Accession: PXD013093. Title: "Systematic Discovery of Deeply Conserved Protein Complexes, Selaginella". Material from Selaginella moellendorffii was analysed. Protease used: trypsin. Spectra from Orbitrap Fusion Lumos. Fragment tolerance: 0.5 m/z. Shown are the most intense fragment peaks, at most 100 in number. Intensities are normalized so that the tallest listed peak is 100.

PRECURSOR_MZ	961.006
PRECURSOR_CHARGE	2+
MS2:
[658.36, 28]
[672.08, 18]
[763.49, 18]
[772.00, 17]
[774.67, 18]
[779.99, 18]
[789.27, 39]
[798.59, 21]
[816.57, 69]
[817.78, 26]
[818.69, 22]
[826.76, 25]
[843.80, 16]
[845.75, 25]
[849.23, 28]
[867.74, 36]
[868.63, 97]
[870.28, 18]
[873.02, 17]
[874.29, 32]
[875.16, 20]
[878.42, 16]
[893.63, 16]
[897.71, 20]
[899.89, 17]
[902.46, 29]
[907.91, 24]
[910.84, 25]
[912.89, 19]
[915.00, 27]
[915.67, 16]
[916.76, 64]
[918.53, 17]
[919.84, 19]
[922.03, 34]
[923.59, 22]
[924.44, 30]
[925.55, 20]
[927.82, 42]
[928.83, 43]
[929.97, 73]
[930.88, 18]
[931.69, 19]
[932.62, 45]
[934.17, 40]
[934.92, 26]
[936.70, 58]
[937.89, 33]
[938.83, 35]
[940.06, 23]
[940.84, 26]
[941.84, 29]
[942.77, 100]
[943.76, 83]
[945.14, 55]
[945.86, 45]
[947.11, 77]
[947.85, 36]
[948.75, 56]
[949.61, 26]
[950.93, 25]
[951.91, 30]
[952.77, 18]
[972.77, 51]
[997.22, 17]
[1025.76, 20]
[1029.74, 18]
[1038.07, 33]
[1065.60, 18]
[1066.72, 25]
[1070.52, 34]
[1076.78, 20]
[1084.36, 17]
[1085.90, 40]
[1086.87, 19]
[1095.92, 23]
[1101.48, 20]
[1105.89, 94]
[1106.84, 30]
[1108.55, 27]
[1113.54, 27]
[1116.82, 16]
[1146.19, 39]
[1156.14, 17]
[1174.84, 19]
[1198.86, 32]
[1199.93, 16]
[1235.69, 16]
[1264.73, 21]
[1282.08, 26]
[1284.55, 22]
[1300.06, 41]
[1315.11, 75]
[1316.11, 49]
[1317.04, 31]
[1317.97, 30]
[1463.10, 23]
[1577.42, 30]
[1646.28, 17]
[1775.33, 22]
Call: SSGINYTIIRPGGLSEEK (secure, 99%)
Modified residues: none | Calculated monoisotopic mass: 1919.9953 Da | Matched intensity: 20% | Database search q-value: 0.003 | Order taken from the database: P11-E16
Ion assignments:
789.27,y14++
798.59,y8-H2O
816.57,y8
845.75,y15++
874.29,y16++
931.69,b9-H2O
951.91,parent-H2O++
972.77,y9
1085.90,y10
1086.87,y10 M+1
1105.89,b10
1106.84,b10 M+1
1198.86,y11
1199.93,y11 M+1
1300.06,y12
1463.10,y13
1646.28,b16
1775.33,b17